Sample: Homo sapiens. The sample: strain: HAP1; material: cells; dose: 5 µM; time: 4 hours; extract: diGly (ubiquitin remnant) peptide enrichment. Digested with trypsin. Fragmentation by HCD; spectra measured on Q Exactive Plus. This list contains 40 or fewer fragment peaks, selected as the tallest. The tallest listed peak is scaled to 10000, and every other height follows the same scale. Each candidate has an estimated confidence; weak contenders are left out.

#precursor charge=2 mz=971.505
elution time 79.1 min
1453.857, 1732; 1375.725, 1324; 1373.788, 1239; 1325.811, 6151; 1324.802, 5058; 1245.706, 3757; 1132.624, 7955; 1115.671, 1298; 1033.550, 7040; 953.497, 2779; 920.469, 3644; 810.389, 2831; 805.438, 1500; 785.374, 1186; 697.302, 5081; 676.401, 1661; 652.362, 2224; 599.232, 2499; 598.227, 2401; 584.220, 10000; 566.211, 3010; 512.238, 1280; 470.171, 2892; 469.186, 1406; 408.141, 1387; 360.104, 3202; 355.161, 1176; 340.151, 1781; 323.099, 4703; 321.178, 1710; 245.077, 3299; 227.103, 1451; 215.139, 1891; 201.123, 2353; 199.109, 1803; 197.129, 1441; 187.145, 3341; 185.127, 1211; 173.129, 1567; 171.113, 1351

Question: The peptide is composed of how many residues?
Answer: It has 16 residues.

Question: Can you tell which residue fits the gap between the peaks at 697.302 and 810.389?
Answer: Measured gap 113.087 versus residue mass 113.084: a match to leucine or isoleucine (L/I).

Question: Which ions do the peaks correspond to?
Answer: {"321.178": "y3", "676.401": "y5", "805.438": "y6", "920.469": "y7", "1033.550": "y8", "1132.624": "y9", "1245.706": "y10", "340.151": "b3", "469.186": "b4", "584.220": "b5", "697.302": "b6", "810.389": "b7", "566.211": "b5-H2O", "197.129": "a2", "245.077": "internal DE", "360.104": "internal DED"}

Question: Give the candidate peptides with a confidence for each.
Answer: [Gln->pyro-Glu]-QLDEDLLVLDELK[GG]SSK
Assignment confidence: 0.98

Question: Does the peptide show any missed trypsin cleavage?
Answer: No.

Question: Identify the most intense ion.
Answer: m/z 584.220 represents b5, namely the first 5 residues (QLDED), charge 1+.

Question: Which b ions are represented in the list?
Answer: b3, b4, b5, b6 and b7.

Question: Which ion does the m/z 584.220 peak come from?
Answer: Ion b5 is the peak at m/z 584.220: the first 5 residues (QLDED), charge 1+.